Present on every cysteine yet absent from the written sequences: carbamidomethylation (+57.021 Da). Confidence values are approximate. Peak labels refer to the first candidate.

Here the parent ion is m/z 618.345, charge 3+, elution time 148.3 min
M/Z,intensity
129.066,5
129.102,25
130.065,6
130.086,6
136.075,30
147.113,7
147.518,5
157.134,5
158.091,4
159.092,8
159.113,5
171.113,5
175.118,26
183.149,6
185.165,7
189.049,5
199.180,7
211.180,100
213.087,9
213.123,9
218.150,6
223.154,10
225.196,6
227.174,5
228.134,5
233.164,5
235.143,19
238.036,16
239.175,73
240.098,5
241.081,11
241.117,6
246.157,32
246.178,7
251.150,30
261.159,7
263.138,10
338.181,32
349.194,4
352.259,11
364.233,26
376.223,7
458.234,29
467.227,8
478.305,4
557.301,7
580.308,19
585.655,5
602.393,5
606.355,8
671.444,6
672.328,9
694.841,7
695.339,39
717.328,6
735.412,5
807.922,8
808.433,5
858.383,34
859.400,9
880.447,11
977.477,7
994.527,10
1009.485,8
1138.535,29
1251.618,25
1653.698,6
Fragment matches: 136.075: imm(Y); 158.091: y1-NH3; 175.118: y1; 199.180: internal-LL-CO; 211.180: a2; 223.154: internal-LH-CO; 227.174: internal-LL; 239.175: b2; 251.150: internal-LH; 338.181: y2; 352.259: b3; 364.233: internal-LLH; 467.227: y3; 580.308: y4; 602.393: b5; 694.841: y11 2+; 695.339: y5; 807.922: y13 2+; 880.447: y7; 1009.485: y8; 1138.535: y9; 1251.618: y10
Interpretation: (+26.02)-VLLLHLEEGKDLEYR, probable
Modified residues: an acetaldehyde adduct on the N-terminus | Cleavages seen: 12 of 14 | Species: Mus musculus | Observed mass: 1852.013 Da | Order not shown by the fragments: V1-L2, G9-K10

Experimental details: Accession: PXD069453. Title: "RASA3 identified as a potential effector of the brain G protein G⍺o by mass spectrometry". Sample source (organism): Mus musculus. Experimental condition: material: whole brain lysate immunoprecipitate; treatment: anti-Gαo IP, GDP; dose: 100 µM nucleotide; extract: gel plug in-gel tryptic digest. Digest: trypsin. Measured on Q Exactive Plus (HCD).